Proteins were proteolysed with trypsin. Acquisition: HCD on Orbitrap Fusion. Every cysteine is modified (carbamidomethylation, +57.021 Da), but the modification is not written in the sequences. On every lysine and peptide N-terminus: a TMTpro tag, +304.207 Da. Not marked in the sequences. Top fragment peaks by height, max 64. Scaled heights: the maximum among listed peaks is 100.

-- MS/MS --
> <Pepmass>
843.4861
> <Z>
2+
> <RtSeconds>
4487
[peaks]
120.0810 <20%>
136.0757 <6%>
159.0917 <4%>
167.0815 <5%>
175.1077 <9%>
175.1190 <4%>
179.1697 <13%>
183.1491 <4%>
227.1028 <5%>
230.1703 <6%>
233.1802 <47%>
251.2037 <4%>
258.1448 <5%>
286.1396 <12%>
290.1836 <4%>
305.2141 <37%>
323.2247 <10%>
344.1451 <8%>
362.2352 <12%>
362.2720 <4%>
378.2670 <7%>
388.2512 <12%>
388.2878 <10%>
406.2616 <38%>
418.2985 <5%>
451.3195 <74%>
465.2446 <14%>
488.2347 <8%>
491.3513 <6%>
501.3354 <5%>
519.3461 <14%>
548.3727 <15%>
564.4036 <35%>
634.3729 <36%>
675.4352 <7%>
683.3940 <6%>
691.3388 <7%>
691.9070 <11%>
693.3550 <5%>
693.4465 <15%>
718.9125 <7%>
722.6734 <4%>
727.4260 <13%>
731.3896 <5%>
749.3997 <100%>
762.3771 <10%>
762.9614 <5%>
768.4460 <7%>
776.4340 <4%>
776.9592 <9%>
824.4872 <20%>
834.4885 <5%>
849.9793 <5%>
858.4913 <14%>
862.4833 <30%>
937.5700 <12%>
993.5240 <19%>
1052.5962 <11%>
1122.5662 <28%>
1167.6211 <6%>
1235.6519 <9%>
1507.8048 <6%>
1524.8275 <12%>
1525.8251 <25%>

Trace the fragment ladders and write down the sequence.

From precursor m/z 843.4861 and charge 2+, the neutral mass comes to 1684.958 Da.

y ladder, read from the C-terminal end, beginning with water plus a proton (19.018):
y1 451.3195: +432.3017 = K(+304.21)
y2 564.4036: +113.0841 = L/I
y3 693.4465: +129.0429 = E
y4 824.4872: +131.0407 = M
y5 937.5700: +113.0828 = L/I
y6 1052.5962: +115.0262 = D
y7 1167.6211: +115.0249 = D
Step from the final y ion to the whole peptide (MH+): 518.34 = a gap that could be L/I + T, after taking off the terminal +304.21

b series, reading in from the N-terminus, initial value a proton (1.007):
b1 406.2616: +405.2543 = T with the terminal +304.21
b2 519.3461: +113.0845 = L/I
b3 634.3729: +115.0268 = D
b4 749.3997: +115.0268 = D
b5 862.4833: +113.0836 = L/I
b6 993.5240: +131.0407 = M
b7 1122.5662: +129.0422 = E
b8 1235.6519: +113.0857 = L/I
Difference between MH+ less water and the last b ion: 432.30 = K(+304.21)

The spectrum matches TIDDIMELK, whose calculated mass is 1684.957 Da. The masses do not tell L from I, so that choice is not read from the ladders.

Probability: 99%
Annotation: 305.21 is tag ion | 344.15 is int IDD | 378.27 is a1 | 406.26 is b1 | 451.32 is y1 | 491.35 is a2 | 501.34 is b2-H2O | 519.35 is b2 | 564.40 is y2 | 634.37 is b3 | 675.44 is y3-H2O | 693.45 is y3 | 731.39 is b4-H2O | 749.40 is b4 | 824.49 is y4 | 834.49 is a5 | 862.48 is b5 | 937.57 is y5 | 993.52 is b6 | 1052.60 is y6 | 1122.57 is b7 | 1167.62 is y7 | 1235.65 is b8